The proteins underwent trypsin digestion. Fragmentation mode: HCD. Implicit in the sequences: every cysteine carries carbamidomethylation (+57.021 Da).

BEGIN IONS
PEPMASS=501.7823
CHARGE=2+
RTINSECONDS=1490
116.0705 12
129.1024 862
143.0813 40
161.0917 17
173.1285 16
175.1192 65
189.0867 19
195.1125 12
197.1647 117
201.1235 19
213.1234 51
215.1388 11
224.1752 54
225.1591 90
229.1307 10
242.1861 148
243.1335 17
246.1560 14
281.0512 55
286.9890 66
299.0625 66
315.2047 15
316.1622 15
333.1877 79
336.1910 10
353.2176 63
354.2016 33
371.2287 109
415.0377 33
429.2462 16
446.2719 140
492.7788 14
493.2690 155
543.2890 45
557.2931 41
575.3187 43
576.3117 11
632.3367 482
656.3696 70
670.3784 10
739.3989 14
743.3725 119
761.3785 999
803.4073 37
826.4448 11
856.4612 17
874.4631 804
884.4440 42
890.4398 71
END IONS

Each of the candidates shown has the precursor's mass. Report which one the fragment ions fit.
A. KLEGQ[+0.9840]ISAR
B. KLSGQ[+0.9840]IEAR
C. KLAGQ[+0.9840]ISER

Candidate A, KLEGQ[+0.9840]ISAR. Matched b and y ions stand at 12 for A, 5 for B and 4 for C.

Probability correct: 99%
Peak annotations: 173.1285 [int IS-CO], 175.1192 [y1], 201.1235 [int IS], 215.1388 [int LE-CO], 224.1752 [b2-H2O], 225.1591 [b2-NH3], 229.1307 [y2-NH3], 242.1861 [b2], 243.1335 [int LE], 246.1560 [y2], 316.1622 [y3-NH3], 333.1877 [y3], 353.2176 [b3-H2O], 354.2016 [b3-NH3], 371.2287 [b3], 429.2462 [y4-NH3], 446.2719 [y4], 492.7788 [parent-H2O++], 493.2690 [parent-NH3++], 557.2931 [b5], 575.3187 [y5], 632.3367 [y6], 670.3784 [b6], 739.3989 [b7-H2O], 743.3725 [y7-H2O], 761.3785 [y7], 874.4631 [y8]